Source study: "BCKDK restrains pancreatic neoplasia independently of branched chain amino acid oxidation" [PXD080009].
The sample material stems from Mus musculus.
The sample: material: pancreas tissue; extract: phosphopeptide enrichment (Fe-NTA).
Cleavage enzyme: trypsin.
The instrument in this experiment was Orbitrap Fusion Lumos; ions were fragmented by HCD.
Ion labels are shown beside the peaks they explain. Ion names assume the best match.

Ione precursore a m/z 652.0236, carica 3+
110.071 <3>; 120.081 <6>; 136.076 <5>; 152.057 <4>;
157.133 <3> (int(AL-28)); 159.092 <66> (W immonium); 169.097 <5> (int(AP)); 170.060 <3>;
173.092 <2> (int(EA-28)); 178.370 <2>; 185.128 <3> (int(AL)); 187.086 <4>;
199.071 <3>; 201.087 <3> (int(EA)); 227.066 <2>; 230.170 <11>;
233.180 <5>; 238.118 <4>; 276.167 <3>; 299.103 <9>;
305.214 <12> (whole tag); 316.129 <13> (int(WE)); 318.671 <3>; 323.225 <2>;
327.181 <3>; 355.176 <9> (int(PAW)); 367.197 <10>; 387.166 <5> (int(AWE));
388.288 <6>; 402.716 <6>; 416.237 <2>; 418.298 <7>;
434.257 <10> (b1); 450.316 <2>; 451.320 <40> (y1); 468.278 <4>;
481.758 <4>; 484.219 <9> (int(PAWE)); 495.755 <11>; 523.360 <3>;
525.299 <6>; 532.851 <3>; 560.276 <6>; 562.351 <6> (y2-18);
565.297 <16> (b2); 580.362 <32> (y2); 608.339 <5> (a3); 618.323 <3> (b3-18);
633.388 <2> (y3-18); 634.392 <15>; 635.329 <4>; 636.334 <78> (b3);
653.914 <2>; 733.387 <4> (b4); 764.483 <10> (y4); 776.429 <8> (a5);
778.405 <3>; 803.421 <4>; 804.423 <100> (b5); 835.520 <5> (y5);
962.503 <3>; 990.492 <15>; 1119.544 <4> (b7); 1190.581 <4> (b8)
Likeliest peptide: [+304.2071]-EMAPAWEALAEK[+304.2071] (firm, 99%)
PTMs: a TMTpro tag on the N-terminus and a TMTpro tag on K12
Monoisotopic mass: 1953.0527 Da
Precursor error: -1.9 ppm
Share of listed intensity explained: 71%
Backbone bonds with an ion: 9 of 11
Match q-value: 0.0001
Protein: Protein disulfide-isomerase A2 (Pdia2, D3Z6P0)
Position in protein: 426-437
Order not shown by the fragments: W6-E7, L9-A10